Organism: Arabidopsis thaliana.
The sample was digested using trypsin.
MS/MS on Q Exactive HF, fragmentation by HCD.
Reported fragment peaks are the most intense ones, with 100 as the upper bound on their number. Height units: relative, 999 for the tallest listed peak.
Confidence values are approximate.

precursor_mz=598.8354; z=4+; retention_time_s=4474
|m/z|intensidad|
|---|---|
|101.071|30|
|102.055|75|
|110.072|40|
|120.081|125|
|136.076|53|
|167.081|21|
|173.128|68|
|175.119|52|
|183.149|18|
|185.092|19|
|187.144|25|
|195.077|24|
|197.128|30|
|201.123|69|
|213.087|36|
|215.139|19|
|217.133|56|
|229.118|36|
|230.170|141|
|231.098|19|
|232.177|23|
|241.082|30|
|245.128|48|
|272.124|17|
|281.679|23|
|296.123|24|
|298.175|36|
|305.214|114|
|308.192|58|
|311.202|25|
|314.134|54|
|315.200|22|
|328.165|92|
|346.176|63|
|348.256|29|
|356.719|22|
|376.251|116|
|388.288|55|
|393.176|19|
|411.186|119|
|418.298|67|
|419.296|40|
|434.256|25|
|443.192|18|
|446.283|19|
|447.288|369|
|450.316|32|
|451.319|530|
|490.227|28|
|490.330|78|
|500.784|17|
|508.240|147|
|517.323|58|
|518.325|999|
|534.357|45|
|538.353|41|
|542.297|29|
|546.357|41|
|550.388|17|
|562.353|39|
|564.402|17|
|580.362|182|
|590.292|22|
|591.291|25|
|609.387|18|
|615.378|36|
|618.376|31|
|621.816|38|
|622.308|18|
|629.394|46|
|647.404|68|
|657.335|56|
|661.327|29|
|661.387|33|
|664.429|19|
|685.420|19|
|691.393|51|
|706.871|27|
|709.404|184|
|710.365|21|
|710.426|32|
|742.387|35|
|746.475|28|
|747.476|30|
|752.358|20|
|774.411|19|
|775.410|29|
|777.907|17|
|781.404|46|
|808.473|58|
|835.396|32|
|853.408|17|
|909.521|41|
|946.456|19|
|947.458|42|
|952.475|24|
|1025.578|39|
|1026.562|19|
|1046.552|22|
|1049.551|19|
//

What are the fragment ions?
451.319 y1+ +K(tmtpro), 580.362 y2+ +E, 709.404 y3+ +E, 808.473 y4+ +V, 909.521 y5+ +T, 376.251 b1+ +(tmtpro)-A, 447.288 b2+ +A, 518.325 b3+ +A, 615.378 b4+ +P, 562.353 y2-H2O+, 281.679 y2-H2O++, 691.393 y3-H2O+, 348.256 a1+, 419.296 a2+, 490.330 a3+, 173.128 internal TV-CO, 185.092 internal DP-CO, 187.144 internal TL-CO, 197.128 internal TL-H2O, 201.123 internal TV, 213.087 internal DP, 215.139 internal TL, 217.133 internal PF-CO, 229.118 internal VE, 245.128 internal PF, 296.123 internal PTD-H2O, 314.134 internal PTD, 328.165 internal PFT-H2O, 346.176 internal PFT, 411.186 internal PPTD, 508.240 internal PPPTD, 102.055 imm. E, 120.081 imm. F, 305.214 cleaved tag

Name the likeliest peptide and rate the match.
#1 (tmtpro)-AAAPPPTDPFTLTVEEK(tmtpro) 99%
Probable second peptide in the scan: (tmtpro)-IQTVVGDLATQGER, charge 3, m/z 597.67; its peaks: 175.119 y1+, 546.357 b2+, 590.292 y5+, 647.404 b3+, 661.327 y6+, 746.475 b4+, 774.411 y7+, 946.456 y9+